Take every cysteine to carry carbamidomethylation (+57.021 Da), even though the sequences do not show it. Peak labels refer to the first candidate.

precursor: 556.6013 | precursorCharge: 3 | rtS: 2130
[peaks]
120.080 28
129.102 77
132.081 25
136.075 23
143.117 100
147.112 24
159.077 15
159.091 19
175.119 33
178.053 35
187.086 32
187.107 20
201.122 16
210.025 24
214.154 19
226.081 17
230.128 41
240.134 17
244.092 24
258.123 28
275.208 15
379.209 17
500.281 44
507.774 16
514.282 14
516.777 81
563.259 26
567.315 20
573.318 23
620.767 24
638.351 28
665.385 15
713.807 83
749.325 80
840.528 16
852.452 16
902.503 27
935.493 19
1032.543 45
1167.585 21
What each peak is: 147.112 y(1) +K; 275.208 y(2) +K; 567.315 y(4) +YE; 638.351 y(5) +A; 852.452 y(7) +DV; 1167.585 y(10) +SDL; 258.123 b(2) +AW; 129.102 y(1)-H2O; 230.128 a(2); 136.075 imm(Y); 159.091 imm(W)
Leading candidate: AWNESDLDVAYEKK (99%)
PTMs: none; Formula: C74H110N18O26; Calculated mass: 1666.7839 Da; Share of listed intensity explained: 25%; Backbone bonds with an ion: 7 of 13; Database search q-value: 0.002; Protein match: RelA-associated inhibitor (Ppp1r13l, Q5I1X5); Residues: 248-261; Neutral mass: 1666.782 Da

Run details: Biological source: Mus musculus. Experimental condition: material: keratinocytes; genotype: Cre-inducible TurboID-MAP3K1 transgenic. The peptides result from digestion with trypsin. The fragmentation method was HCD, and the measurements were made on Orbitrap Eclipse.